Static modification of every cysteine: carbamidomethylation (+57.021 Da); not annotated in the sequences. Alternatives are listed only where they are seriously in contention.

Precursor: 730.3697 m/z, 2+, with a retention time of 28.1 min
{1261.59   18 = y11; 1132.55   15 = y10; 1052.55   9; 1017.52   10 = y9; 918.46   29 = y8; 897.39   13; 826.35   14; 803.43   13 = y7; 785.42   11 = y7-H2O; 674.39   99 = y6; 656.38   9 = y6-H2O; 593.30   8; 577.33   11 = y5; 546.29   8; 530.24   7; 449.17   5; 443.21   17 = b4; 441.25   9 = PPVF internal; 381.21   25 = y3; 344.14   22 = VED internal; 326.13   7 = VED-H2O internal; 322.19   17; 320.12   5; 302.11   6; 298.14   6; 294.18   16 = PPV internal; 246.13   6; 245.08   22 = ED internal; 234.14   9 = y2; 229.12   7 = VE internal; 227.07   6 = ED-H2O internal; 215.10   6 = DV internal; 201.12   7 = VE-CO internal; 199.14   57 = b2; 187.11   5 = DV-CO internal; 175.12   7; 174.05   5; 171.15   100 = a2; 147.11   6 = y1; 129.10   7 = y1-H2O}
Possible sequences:
1. VVEDVDEPPVFSK, very high
PTMs: none | Formula: C66H102N14O23 | Theoretical neutral mass: 1458.7242 Da | Explained intensity: 82% | Source protein: Cadherin-6 (CDH6, P55285) | Species: Homo sapiens

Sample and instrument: The sample is from Homo sapiens. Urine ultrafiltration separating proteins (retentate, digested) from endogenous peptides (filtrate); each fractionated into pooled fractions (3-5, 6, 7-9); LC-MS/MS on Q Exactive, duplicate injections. The experiment used HCD for fragmentation.